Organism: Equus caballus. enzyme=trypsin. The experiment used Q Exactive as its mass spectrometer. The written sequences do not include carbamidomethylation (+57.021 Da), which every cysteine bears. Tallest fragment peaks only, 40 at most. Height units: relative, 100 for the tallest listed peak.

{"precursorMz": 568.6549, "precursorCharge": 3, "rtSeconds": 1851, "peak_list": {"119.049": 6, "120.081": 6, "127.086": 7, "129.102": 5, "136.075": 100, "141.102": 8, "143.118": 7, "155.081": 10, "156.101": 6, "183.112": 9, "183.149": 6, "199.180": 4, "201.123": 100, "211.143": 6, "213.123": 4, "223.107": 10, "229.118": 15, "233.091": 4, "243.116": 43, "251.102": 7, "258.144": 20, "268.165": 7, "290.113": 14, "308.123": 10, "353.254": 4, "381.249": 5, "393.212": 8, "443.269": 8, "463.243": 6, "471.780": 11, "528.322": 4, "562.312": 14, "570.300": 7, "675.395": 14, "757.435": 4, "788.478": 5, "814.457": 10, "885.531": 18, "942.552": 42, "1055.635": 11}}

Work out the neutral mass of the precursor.
With 1.00728 as the proton mass, (m/z − 1.00728) × 3 = 1702.943 Da.

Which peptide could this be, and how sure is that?
DLYSGLIGPLIVCRK, very high, 99%

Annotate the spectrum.
136.075,imm Y
201.123,a2+
942.552,y8+
258.144,internal SGL
885.531,y7+
229.118,b2+
290.113,internal YSG-H2O
675.395,y5+
562.312,y4+
471.780,y8++
1055.635,y9+
155.081,internal GP
223.107,internal YS-CO
308.123,internal YSG
443.269,y7++
268.165,internal IGP
127.086,internal GP-CO
251.102,internal YS
211.143,internal PL
183.149,internal PL-CO
463.243,y3+
788.478,y6+
381.249,internal LIGP
129.102,y1-H2O+
528.322,y9++
233.091,internal YS-H2O

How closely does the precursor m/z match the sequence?
The calculated m/z comes out at 568.6553, for an error of -0.7 ppm.

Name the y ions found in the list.
y3, y4, y5, y6, y7, y8 and y9.